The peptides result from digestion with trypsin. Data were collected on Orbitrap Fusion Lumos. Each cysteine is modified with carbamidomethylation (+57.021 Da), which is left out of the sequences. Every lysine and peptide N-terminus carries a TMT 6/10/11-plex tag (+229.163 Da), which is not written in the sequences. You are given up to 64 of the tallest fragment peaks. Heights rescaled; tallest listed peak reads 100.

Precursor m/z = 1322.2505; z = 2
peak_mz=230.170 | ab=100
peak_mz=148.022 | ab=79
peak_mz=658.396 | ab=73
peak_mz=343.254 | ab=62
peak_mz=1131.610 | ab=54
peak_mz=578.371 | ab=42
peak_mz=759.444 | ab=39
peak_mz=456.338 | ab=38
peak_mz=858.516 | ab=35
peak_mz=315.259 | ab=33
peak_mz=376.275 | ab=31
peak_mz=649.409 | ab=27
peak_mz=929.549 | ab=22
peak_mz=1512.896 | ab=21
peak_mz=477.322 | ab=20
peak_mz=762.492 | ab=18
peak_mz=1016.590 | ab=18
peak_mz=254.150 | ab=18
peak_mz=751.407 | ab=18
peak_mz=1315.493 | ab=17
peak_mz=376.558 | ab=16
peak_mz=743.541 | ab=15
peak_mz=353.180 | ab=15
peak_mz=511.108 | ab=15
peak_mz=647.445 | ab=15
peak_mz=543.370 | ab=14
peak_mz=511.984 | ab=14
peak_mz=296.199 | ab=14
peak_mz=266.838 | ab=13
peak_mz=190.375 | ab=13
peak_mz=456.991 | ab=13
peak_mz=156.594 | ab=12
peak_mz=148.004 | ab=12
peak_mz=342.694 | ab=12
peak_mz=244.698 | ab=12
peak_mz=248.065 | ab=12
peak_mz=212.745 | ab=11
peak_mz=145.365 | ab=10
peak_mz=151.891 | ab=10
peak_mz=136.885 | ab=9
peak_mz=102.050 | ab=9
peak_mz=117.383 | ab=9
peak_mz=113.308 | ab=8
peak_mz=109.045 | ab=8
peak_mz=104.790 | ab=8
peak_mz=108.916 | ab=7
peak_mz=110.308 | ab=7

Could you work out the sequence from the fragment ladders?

Neutral mass 2642.486 Da (precursor m/z 1322.2505, 2+).

y series, read from the C-terminus, beginning at water plus a proton (19.018):
y1 376.275: +357.257 = K(+229.16)
y2 477.322: +101.047 = T
y3 578.371: +101.049 = T
y4 649.409: +71.038 = A
y5 762.492: +113.083 = L/I
y(n) 1512.896: +750.404 = residues not identified by this step
Difference between MH+ and the last y ion: 1130.60 = residues not identified by this step

With a proton (1.007) as the starting point, the b ladder from the N-terminus reads:
b1 343.254: +342.247 = L/I with the terminal +229.16
b2 456.338: +113.084 = L/I
b3 543.370: +87.032 = S
b4 658.396: +115.026 = D
b5 759.444: +101.048 = T
b6 858.516: +99.072 = V
b7 929.549: +71.033 = A
b8 1016.590: +87.041 = S
b9 1131.610: +115.020 = D

Sequence with mass gaps: LLSDTVASD(750.404 Da)LATTK. Leu and Ile weigh the same, so both are written L.

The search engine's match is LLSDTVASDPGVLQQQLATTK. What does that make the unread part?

The gap of 750.404 is PGVLQQQ, calculated 750.402.
The peptide's calculated mass is 2642.490 Da.

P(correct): 0.99
Ion assignments:
mz,ion
230.170,whole tag
254.150,internal PGV
315.259,a1
343.254,b1
376.275,y1
456.338,b2
477.322,y2
543.370,b3
578.371,y3
649.409,y4
658.396,b4
759.444,b5
762.492,y5
858.516,b6
929.549,b7
1016.590,b8
1131.610,b9
1512.896,y12